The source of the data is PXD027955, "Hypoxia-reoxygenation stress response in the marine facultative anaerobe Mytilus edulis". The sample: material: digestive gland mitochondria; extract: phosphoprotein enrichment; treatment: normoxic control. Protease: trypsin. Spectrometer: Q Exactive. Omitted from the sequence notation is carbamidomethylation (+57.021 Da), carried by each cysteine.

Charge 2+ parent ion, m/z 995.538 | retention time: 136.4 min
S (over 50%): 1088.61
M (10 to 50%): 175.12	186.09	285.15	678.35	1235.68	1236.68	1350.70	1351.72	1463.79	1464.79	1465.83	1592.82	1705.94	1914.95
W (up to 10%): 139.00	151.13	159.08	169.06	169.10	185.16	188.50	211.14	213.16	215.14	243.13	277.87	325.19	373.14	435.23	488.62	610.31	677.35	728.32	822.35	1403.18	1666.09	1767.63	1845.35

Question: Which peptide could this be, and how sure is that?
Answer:
1. GQVLELDFPITVATAPYR, probability 99%

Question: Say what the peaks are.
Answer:
  169.06 b2-NH3
  169.10 internal AP
  175.12 y1
  186.09 b2
  211.14 internal PI
  215.14 internal IT
  243.13 internal LE
  285.15 b3
  435.23 y3
  678.35 y6
  1088.61 y10
  1235.68 y11
  1236.68 y11 M+1
  1350.70 y12
  1463.79 y13
  1464.79 y13 M+1
  1592.82 y14

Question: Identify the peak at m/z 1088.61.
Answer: The peak at m/z 1088.61 is y10: the last 10 residues (PITVATAPYR), charge 1+.

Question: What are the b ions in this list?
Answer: b2 and b3.

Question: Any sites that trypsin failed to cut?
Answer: None present.